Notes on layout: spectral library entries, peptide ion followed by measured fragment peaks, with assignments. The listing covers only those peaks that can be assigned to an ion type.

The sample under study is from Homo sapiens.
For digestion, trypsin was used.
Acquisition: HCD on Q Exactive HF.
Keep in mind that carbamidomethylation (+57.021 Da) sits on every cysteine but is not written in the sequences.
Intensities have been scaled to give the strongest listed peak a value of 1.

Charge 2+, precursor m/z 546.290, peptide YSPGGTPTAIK
127.087[0.06] [internal PG-CO]
129.102[0.12] [y1-H2O]
130.086[0.12] [y1-NH3]
136.076[0.45] [imm(Y)]
147.113[0.21] [y1]
155.082[0.15] [internal PG]
157.097[0.05] [internal SP-CO]
167.080[0.03] [internal SP-H2O]
181.097[0.02] [internal TP-H2O]
185.092[0.03] [internal SP]
199.108[0.02] [internal TP]
212.103[0.08] [internal PGG]
223.108[0.44] [a2]
242.113[0.01] [internal SPG]
242.185[0.01] [y2-H2O]
251.103[0.12] [b2]
252.133[0.05] [internal PTA-H2O]
260.196[0.09] [y2]
270.144[0.08] [internal PTA]
313.150[0.12] [internal PGGT]
331.234[0.06] [y3]
383.229[0.07] [internal PTAI]
410.203[0.03] [internal PGGTP]
412.236[0.10] [y9-H2O++]
421.242[0.73] [y9++]
432.282[0.02] [y4]
464.755[0.02] [y10++]
511.250[0.03] [internal PGGTPT]
511.327[0.03] [y5-H2O]
529.334[0.38] [y5]
630.382[0.04] [y6]
687.402[0.22] [y7]
726.416[0.10] [y8-H2O]
744.424[1.00] [y8]
823.465[0.05] [y9-H2O]
841.476[0.47] [y9]
928.512[0.03] [y10]
Probability correct: 0.99

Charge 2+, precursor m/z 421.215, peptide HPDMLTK
129.102[0.78] [y1-H2O]
130.087[0.57] [y1-NH3]
147.113[0.56] [y1]
185.092[0.10] [internal PD-CO]
197.128[0.02] [internal LT-H2O]
207.124[0.05] [a2]
213.087[0.83] [internal PD]
215.139[0.06] [internal LT]
217.109[0.03] [b2-H2O]
217.137[0.07] [internal ML-CO]
219.080[0.05] [internal DM-CO]
230.150[0.17] [y2-H2O]
231.132[0.02] [y2-NH3]
235.119[0.61] [b2]
245.132[0.05] [internal ML]
247.075[0.09] [internal DM]
248.161[0.54] [y2]
328.168[0.03] [internal MLT-H2O]
332.135[0.70] [b3-H2O]
343.234[0.03] [y3-H2O]
344.127[1.00] [internal PDM]
344.177[0.02] [y6-NH3++]
346.179[0.04] [internal MLT]
350.146[0.17] [b3]
352.685[0.09] [y6++]
360.158[0.03] [internal DML]
361.245[0.17] [y3]
412.210[0.08] [precursor-H2O++]
453.189[0.03] [a4]
457.210[0.23] [internal PDML]
463.175[0.19] [b4-H2O]
474.274[0.05] [y4-H2O]
481.186[0.43] [b4]
492.285[0.32] [y4]
558.259[0.10] [internal PDMLT]
566.275[0.18] [a5]
576.262[0.23] [b5-H2O]
590.285[0.02] [y5-NH3]
594.271[0.24] [b5]
607.313[0.17] [y5]
667.326[0.02] [a6]
686.356[0.11] [y6-H2O]
695.314[0.07] [b6]
704.364[0.76] [y6]
Probability correct: 0.99

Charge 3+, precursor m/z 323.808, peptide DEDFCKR
120.081[1.00] [imm(F)]
133.044[0.07] [imm(C(cam))]
158.093[0.08] [y1-NH3]
175.120[0.77] [y1]
217.079[0.14] [a2]
223.614[0.04] [y3-NH3++]
232.125[0.16] [y3++]
286.187[0.09] [y2-NH3]
303.213[0.29] [y2]
305.661[0.33] [y4++]
354.170[0.03] [y5-H2O++]
363.175[0.13] [y5++]
418.688[0.04] [y6-H2O++]
446.220[0.12] [y3-NH3]
463.245[0.63] [y3]
610.310[0.10] [y4]
Probability correct: 0.99